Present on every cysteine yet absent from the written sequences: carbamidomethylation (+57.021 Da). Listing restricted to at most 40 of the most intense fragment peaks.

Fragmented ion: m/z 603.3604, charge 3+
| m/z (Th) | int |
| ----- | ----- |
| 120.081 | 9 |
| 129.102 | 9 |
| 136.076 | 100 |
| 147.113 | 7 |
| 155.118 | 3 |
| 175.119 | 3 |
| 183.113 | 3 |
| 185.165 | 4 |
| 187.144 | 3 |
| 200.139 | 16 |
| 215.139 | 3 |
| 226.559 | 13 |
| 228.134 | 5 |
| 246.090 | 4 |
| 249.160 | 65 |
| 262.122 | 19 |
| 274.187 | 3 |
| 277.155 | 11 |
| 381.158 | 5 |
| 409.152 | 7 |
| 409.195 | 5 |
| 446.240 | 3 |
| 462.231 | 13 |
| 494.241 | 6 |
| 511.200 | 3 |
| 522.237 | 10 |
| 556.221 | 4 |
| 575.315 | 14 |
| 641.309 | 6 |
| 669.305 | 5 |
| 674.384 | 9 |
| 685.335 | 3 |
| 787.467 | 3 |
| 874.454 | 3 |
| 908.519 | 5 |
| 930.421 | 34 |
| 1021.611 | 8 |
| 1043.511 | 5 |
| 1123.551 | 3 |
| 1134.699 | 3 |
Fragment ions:
m/z 175.119: y1
m/z 462.231: y4
m/z 575.315: y5
m/z 674.384: y6
m/z 787.467: y7
m/z 908.519: b10
m/z 1021.611: b11
Best candidate: LGPGVKELGGLLVIGTER
Confidence: 90%
Other contenders: none found
PTMs: none; Calculated mass: 1807.0567 Da; Intensity explained: 13%; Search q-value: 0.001; Protein's organism: Fervidobacterium pennivorans

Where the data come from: Species: Fervidobacterium pennivorans DSM 9078. Sample details: strain: DSM 9078; genome: CP003260. Proteins were proteolysed with trypsin. Instrument of acquisition: Orbitrap Exploris 480.